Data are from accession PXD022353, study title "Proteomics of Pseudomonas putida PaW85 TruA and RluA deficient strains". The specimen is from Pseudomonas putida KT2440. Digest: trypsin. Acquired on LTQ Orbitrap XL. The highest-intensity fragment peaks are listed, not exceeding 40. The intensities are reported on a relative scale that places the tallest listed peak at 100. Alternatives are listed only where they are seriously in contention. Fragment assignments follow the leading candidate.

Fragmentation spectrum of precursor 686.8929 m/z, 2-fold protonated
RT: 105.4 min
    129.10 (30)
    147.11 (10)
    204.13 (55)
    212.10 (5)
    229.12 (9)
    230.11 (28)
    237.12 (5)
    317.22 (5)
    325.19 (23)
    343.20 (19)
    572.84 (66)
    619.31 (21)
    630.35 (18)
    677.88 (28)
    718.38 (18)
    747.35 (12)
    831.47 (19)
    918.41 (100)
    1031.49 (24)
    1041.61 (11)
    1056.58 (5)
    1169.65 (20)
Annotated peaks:
147.11 y1
204.13 y2
317.22 y3
572.84 y10²⁺
630.35 y11²⁺
229.12 b2
1056.58 b9
1169.65 b10
129.10 y1-H2O
677.88 precursor-H2O²⁺
Ranked matches: {"IDTDKIRDVIGK": "90%"}
Theoretical neutral mass: 1371.7722 Da; Error: -0.7 ppm; Matched intensity: 46%; Cleavages seen: 5 of 11; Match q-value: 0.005; Neutral mass: 1371.771 Da; Residues the ladder does not order: T3-V9